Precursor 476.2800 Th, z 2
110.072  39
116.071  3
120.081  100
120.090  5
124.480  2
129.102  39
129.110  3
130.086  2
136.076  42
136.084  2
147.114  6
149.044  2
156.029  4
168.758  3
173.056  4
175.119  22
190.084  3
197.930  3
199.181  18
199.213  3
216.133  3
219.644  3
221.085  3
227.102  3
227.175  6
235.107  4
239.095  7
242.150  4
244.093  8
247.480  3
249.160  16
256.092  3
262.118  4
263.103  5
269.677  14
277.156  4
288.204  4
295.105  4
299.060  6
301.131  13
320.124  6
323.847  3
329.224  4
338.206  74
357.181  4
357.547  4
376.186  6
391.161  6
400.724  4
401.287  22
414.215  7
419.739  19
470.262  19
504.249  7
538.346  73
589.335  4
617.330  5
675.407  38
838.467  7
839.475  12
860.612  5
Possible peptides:
  IYHHLLR, 0.99
Mods: none; Chemical formula: C45H70N14O9; Calculated monoisotopic mass: 950.5450 Da; Explained intensity: 56%; Bond coverage: 6 of 6
Labelled peaks: [(338.206, "y5²⁺"), (538.346, "y4"), (136.076, "Y immonium"), (110.072, "H immonium"), (675.407, "y5"), (401.287, "y3"), (175.119, "y1"), (419.739, "y6²⁺"), (199.181, "int LL-CO"), (249.160, "a2"), (269.677, "y4²⁺"), (301.131, "int YH"), (838.467, "y6"), (414.215, "b3"), (227.175, "int LL"), (277.156, "b2"), (288.204, "y2")]

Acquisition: Source organism: Homo sapiens. Fragmentation by HCD.